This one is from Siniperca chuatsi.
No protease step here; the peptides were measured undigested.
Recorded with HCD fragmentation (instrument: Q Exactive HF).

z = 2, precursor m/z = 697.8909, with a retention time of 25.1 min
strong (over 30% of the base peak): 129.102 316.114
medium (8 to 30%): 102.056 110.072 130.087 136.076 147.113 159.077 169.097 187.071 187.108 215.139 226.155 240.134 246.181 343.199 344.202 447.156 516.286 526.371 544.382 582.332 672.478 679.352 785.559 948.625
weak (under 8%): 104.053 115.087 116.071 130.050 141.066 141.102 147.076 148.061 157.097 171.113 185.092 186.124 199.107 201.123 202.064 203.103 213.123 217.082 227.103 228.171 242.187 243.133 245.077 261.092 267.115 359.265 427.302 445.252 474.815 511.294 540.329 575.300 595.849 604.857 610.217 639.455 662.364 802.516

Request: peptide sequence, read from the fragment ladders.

The precursor is at m/z 697.8909, its charge is 2+, and its neutral mass is 1393.767 Da.

With water plus a proton (19.018) as the starting point, the y ladder from the C-terminus reads:
y1 147.113: +128.095 = K
y2 246.181: +99.068 = V
y3 359.265: +113.084 = L/I
y5 544.382: +185.117 = possibly G + K (order not shown)
y6 672.478: +128.096 = K
y7 785.559: +113.081 = L/I
y8 948.625: +163.066 = Y
Remaining mass between the last y ion and MH+: 446.15 = unidentified residues

For the b series, read from the N-terminus and start from a proton (1.007):
b? 187.071: +186.064 = possibly W, or A + D, or E + G (order not shown)
b? 316.114: +129.043 = E
b? 447.156: +131.042 = M
b? 610.217: +163.061 = Y

What the steps support is [186.064]EMYLK[185.117]LVK; they leave the rest open. Read L as L or I.

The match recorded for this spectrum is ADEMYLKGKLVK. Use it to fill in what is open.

186.064 = AD (calculated 186.064)
185.117 = GK (calculated 185.116)
Total: 1393.764 Da calculated, 1393.767 Da from the precursor.

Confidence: 0.99
Assignments: 147.113 y1+ +K; 246.181 y2+ +V; 359.265 y3+ +L; 544.382 y5+ +GK; 672.478 y6+ +K; 785.559 y7+ +L; 948.625 y8+ +Y; 474.815 y8++; 604.857 y10++ +EM; 187.071 b2+ +AD; 316.114 b3+ +E; 447.156 b4+ +M; 610.217 b5+ +Y; 575.300 b10++; 129.102 y1-H2O+; 130.087 y1-NH3+; 228.171 y2-H2O+; 595.849 y10-H2O++; 159.077 a2+; 427.302 int(LKGK); 102.056 imm. E; 104.053 imm. M; 136.076 imm. Y